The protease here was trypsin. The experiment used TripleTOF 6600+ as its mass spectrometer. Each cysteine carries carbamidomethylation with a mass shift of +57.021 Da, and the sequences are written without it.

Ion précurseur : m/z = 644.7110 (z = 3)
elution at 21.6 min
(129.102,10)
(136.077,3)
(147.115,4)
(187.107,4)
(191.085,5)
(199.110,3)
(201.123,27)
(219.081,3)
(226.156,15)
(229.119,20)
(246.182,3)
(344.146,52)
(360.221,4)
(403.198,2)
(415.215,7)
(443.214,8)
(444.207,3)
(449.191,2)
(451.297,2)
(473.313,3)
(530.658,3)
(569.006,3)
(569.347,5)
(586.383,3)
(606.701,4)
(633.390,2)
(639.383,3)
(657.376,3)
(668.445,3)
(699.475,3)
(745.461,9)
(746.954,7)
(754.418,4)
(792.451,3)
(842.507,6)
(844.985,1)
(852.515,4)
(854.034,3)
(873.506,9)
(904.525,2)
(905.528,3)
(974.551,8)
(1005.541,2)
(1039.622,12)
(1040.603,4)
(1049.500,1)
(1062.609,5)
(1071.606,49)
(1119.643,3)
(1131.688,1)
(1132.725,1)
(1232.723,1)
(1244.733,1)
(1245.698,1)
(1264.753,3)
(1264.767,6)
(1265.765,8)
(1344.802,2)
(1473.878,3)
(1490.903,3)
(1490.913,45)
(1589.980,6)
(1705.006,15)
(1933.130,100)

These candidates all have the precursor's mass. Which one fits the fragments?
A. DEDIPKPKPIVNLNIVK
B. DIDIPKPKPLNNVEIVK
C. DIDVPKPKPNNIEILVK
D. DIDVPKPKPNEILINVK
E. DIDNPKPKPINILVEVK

D
b and y ions matched to peaks: 4 for A, 5 for B, 9 for C, 13 for D and 6 for E.

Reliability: 99%
Identified fragments: 129.102 [y1-H2O] | 147.115 [y1] | 201.123 [a2] | 229.119 [b2] | 246.182 [y2] | 344.146 [b3] | 360.221 [y3] | 443.214 [b4] | 473.313 [y4] | 586.383 [y5] | 699.475 [y6] | 745.461 [y13(2+)] | 852.515 [y15(2+)] | 1039.622 [y9] | 1264.767 [y11] | 1265.765 [y11 13C]